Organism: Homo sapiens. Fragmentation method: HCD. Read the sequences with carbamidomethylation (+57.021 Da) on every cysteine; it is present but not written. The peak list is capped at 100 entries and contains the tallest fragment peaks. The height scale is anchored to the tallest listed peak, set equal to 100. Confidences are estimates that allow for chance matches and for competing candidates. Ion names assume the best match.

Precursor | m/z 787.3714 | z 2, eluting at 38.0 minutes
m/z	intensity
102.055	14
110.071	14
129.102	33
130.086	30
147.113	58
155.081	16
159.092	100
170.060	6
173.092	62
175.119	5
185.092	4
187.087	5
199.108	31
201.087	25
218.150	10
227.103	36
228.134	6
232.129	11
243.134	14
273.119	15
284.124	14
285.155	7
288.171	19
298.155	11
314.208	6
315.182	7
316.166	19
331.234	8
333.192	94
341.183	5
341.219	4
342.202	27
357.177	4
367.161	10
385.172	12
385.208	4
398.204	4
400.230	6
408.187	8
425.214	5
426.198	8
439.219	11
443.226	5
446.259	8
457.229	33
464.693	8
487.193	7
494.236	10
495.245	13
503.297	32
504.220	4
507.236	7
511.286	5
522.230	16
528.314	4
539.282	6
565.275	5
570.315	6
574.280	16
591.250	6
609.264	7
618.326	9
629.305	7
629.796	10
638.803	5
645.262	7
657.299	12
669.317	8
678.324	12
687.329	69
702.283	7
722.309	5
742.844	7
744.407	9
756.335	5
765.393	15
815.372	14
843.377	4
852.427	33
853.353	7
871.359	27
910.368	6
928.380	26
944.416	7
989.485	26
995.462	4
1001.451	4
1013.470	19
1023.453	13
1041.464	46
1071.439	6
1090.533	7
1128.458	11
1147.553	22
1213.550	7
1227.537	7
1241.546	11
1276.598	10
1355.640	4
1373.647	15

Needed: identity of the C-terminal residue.
Lysine, i.e. K.

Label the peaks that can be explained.
102.055 is imm(E); 110.071 is imm(H); 129.102 is y1-H2O; 130.086 is y1-NH3; 147.113 is y1; 159.092 is imm(W); 173.092 is a2; 199.108 is int(EP-CO); 201.087 is b2; 227.103 is int(EP); 284.124 is int(PEG); 315.182 is y2-H2O; 316.166 is y2-NH3; 333.192 is y2; 385.172 is int(PEGT); 487.193 is int(HSFD); 495.245 is y8^2; 503.297 is y4; 522.230 is int(PEGTH); 565.275 is y10-H2O^2; 574.280 is y10^2; 609.264 is int(PEGTHS); 618.326 is y5; 629.796 is y11-H2O^2; 638.803 is y11^2; 678.324 is y12-H2O^2; 687.329 is y12^2; 722.309 is b7; 742.844 is y13-H2O^2; 765.393 is y6; 852.427 is y7; 989.485 is y8; 1071.439 is b10; 1090.533 is y9; 1128.458 is b11; 1147.553 is y10; 1213.550 is a12; 1241.546 is b12; 1276.598 is y11; 1355.640 is y12-H2O; 1373.647 is y12

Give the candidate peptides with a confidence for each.
AEPEGTHSFDGIWK
Confidence: 99%

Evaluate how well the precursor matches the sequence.
Calculated m/z 787.3677 implies an error of +4.7 ppm.